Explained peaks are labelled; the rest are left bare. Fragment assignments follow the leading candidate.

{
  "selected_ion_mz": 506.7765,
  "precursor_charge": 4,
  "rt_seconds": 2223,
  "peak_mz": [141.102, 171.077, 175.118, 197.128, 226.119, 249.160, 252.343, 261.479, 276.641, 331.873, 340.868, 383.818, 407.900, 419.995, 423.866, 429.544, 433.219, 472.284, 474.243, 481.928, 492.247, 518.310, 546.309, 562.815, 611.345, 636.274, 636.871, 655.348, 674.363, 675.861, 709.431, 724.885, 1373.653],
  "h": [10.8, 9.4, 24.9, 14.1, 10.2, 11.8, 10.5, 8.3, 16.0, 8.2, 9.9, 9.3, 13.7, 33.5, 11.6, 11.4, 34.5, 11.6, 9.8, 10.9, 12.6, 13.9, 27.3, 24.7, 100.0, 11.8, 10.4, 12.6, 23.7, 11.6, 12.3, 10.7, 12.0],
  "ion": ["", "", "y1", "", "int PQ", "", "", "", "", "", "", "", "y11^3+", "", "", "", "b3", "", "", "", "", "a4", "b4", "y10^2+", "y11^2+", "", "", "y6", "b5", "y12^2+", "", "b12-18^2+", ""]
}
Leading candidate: REFIQEPAKNRPGPQTR (0.90)
Calculated monoisotopic mass: 2023.0712 Da
Precursor mass error: +2.8 ppm
Bonds covered: 7 of 16
Observed mass: 2023.077 Da
Order taken from the database: R1-F3, A8-R11, P12-T16

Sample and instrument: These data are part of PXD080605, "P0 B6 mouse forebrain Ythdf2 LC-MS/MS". Biological source: Mus musculus. Sample details: strain: C57BL/6; material: forebrain; time: postnatal day 0; genotype: wild type; treatment: Ythdf2 antibody pull-down; extract: co-immunoprecipitation, in-gel digest. The proteins underwent trypsin digestion. Acquired on Q Exactive Plus with HCD.